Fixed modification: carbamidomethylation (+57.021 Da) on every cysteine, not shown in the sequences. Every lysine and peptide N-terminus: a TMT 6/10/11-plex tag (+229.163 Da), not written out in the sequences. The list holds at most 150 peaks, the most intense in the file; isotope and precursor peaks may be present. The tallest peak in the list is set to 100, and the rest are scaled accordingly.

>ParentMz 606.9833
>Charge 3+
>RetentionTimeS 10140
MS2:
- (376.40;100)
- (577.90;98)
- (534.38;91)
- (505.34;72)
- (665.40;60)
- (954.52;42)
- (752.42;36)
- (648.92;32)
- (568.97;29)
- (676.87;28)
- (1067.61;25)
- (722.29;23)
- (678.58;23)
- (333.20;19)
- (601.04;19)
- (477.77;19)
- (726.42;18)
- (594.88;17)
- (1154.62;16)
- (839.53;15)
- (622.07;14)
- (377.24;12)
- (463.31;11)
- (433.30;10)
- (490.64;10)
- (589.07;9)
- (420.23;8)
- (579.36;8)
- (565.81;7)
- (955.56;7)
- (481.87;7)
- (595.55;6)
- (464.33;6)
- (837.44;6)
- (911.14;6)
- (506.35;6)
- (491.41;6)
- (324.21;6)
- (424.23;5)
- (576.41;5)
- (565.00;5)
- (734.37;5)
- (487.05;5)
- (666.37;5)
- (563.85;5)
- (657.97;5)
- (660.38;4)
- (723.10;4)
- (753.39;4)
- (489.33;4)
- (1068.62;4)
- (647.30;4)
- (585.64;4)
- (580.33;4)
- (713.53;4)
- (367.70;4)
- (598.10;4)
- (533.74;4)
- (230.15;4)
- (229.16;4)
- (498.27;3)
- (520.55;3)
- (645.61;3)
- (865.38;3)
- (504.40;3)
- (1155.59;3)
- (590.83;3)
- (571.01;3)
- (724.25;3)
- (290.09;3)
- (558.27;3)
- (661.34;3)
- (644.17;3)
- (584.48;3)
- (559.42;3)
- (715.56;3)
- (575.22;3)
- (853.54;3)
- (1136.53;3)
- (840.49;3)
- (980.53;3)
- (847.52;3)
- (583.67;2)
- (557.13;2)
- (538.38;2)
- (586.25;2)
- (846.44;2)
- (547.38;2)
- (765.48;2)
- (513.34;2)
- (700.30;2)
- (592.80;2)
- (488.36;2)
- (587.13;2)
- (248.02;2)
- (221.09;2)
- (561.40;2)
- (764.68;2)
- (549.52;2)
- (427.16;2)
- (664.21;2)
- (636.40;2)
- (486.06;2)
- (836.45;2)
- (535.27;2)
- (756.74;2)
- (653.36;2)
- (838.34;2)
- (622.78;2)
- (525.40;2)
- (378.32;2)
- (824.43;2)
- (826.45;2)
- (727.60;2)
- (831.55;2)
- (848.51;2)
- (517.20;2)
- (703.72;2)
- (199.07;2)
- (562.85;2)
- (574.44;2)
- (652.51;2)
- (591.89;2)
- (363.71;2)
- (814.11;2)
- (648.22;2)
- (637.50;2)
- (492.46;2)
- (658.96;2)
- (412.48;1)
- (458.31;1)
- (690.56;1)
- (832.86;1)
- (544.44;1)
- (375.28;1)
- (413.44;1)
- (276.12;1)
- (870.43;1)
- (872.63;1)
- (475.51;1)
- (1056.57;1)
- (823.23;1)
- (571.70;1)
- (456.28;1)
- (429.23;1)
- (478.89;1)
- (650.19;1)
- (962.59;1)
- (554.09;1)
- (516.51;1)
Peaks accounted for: 376.40 y1 +K; 505.34 y2 +E; 665.40 y3 +C; 333.20 y3++; 752.42 y4 +S; 433.30 y5++ +L; 980.53 y6 +D; 490.64 y6++; 547.38 y7++ +L; 579.36 b3 +DSF; 726.42 b4 +F; 839.53 b5 +L; 420.23 b5++; 954.52 b6 +D; 477.77 b6++; 1067.61 b7 +L; 534.38 b7++; 1154.62 b8 +S; 577.90 b8++; 722.29 b10++ +CE; 488.36 y2-NH3; 734.37 y4-H2O; 568.97 b8-H2O++; 648.92 b9-H2O++; 601.04 parent-H2O+++; 377.24 y1 13C; 506.35 y2 13C; 580.33 b3 13C; 666.37 y3 13C; 727.60 b4 13C; 753.39 y4 13C; 840.49 b5 13C; 955.56 b6 13C; 1068.62 b7 13C; 1155.59 b8 13C
Peptide call: DSFFLDLSCEK
Assignment confidence: confident
Other contenders: none found
Modified residues: only the fixed ones
Calculated monoisotopic mass: 1817.9275 Da
Precursor mass error: +0.3 ppm
Matched intensity: 67%
Backbone bonds with an ion: 8 of 10
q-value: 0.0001
Protein: Nuclear valosin-containing protein-like (NVL, O15381)
Location: 184-194
Observed mass: 1817.928 Da

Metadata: This sample is of Homo sapiens origin. The sample: run type: fraction series; strain: Jurkat; material: cells; health: T-cell acute lymphoblastic leukemia cell line; time: 4 hours; tmt channels: vehicle (DMSO) x3, ALV1 1 µM, ALV2 1 µM; fraction: 10. Peptides were produced with trypsin as the protease. Mass spectrometer Orbitrap Fusion Lumos, fragmentation CID. Fragment m/z values are accurate only to about 0.5.